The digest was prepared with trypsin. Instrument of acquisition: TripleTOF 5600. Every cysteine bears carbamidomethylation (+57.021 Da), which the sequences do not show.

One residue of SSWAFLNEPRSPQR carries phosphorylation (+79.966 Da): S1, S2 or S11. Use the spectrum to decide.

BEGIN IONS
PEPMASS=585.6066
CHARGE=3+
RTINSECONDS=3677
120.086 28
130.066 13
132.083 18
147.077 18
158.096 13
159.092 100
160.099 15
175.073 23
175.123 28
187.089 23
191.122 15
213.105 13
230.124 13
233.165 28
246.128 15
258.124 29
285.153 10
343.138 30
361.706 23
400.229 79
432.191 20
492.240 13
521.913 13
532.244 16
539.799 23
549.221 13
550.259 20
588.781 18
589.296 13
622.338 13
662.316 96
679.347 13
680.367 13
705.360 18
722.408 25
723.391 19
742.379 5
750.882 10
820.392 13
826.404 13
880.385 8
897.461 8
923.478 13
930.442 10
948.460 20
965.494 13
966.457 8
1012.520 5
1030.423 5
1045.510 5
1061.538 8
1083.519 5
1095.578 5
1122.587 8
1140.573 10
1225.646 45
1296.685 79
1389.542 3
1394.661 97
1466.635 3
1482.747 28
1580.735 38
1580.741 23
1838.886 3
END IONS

Checked against y10^2+ at 662.316, y11 at 1394.661 and y12 at 1580.735: S11 fits, no fit for S2. ion(s): y10^2+ at 662.316, y11 at 1394.661 and y12 at 1580.735 | fits: S11 | does not fit: S1. The modification sits at S11, so the peptide is SSWAFLNEPRS[+79.9663]PQR.

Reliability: 99%
Annotated peaks: y3 400.23; y6 820.39; y8^2+ 532.24; y9^2+ 588.78; y10^2+ 662.32; y11 1394.66; y12 1580.74; b2 175.07; b4 432.19; y4-H2O 549.22; y6-H3PO4 722.41; y6-H3PO4^2+ 361.71; y8-H3PO4 965.49; y9-H3PO4^2+ 539.80; y10-H3PO4 1225.65; y11-H3PO4 1296.69; y12-H3PO4 1482.75; b3-H2O 343.14; a2 147.08; internal WA 258.12; immonium W 159.09